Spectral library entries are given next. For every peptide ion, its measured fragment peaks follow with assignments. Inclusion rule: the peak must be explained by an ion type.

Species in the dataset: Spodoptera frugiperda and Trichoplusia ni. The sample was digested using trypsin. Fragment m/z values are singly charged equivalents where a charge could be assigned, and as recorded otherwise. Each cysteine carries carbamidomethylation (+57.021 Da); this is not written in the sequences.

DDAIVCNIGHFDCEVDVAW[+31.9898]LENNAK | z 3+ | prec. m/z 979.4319
110.072	6	imm H
120.081	11	imm F
129.102	11	y1-H2O
130.087	6	y1-NH3
133.043	5	imm C(cam)
147.113	12	y1
187.107	5	int. VD-CO
200.140	13	y2-H2O
201.123	5	y2-NH3
203.067	5	a2
215.103	5	int. VD
218.150	8	y2
228.134	19	int. NI
229.118	4	int. EV
231.061	39	b2
243.133	6	int. LE
274.103	10	a3
290.114	7	int. AW[+31.9898]
302.098	100	b3
315.165	6	y3-NH3
332.193	9	y3
387.188	11	a4
415.183	31	b4
446.236	19	y4
514.255	5	b5
575.279	17	y5
688.363	12	y6
889.404	13	y7-NH3
906.432	16	y7
977.470	29	y8
1076.541	12	y9
1191.570	20	y10
1353.624	12	y23 2+
1419.687	7	y12
Confidence: probable, 90%

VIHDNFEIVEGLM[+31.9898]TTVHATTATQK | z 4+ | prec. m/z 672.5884
110.072	43	imm H
120.081	72	imm F
129.102	50	y1-H2O
130.087	25	y1-NH3
143.118	22	int. GL-CO
147.113	39	y1
171.113	21	int. GL
173.128	13	int. TV-CO
185.165	27	a2
201.123	28	int. TV
213.160	15	b2
215.139	22	int. EI-CO
229.118	20	int. VE
243.133	15	int. EI
253.094	9	int. HD
257.162	10	y2-H2O
258.145	21	y2-NH3
275.171	12	y2
334.142	9	int. GLM[+31.9898]
350.219	9	b3
376.223	13	y3
579.286	13	b5
579.809	10	y11 2+
649.353	16	y6
698.360	16	a6
720.390	24	y7
726.356	29	b6
801.896	14	y15-H2O 2+
855.398	100	b7
857.445	53	y8
968.483	61	b8
1321.640	28	y12
1491.750	53	y14
1620.793	37	y15
1719.864	13	y16
Confidence: probable, 90%

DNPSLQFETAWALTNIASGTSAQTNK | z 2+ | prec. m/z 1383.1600
129.102	16	y1-H2O
147.113	11	y1
167.082	17	int. PS-H2O
185.092	16	int. PS
212.103	13	int. NP
261.156	24	y2
280.166	18	int. PSL-H2O
298.177	10	int. PSL
362.204	39	y3
426.235	54	int. PSLQ
472.252	11	y4-H2O
473.239	16	y4-NH3
490.264	23	y4
561.301	22	y5
573.301	11	int. PSLQF
648.331	47	y6
702.346	18	int. PSLQFE
749.379	13	y7
788.383	10	y8-H2O
806.400	56	y8
876.400	12	y9-NH3
893.432	88	y9
964.469	100	y10
1077.551	26	y11
1191.596	33	y12
1274.623	9	y13-H2O
1292.649	34	y13
1405.726	29	y14
1476.762	31	y15
1662.831	12	y16
Confidence: probable, 90%